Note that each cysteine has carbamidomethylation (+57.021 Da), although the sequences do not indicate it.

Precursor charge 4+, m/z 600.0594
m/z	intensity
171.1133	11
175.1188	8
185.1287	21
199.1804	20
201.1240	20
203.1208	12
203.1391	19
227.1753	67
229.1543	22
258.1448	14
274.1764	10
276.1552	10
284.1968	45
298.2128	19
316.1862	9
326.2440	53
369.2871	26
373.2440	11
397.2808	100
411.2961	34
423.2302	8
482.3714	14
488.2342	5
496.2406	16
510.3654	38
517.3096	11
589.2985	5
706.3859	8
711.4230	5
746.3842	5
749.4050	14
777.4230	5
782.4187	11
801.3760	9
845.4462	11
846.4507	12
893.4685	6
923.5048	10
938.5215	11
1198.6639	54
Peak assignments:
258.1448	y2-H2O
276.1552	y2
496.2406	y4
589.2985	y10++
706.3859	b7
746.3842	y13++
777.4230	b8
893.4685	y8
Possible sequences:
#1 IVHGIADAENSIHFGLVQYGEK (prob. 90%)
Share of listed intensity explained: 9%
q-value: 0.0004
Taxon: Nematostella vectensis
Precursor neutral mass: 2396.208 Da
Order taken from the database: I1-D7, N10-I12, H13-F14, G15-Q18, Y19-G20, E21-K22

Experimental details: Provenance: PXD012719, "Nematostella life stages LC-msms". Source organism: Nematostella vectensis. The peptides result from digestion with trypsin. The measurements were made on Q Exactive. Processing: isotope clusters collapsed and converted to charge 1; other peaks left as measured.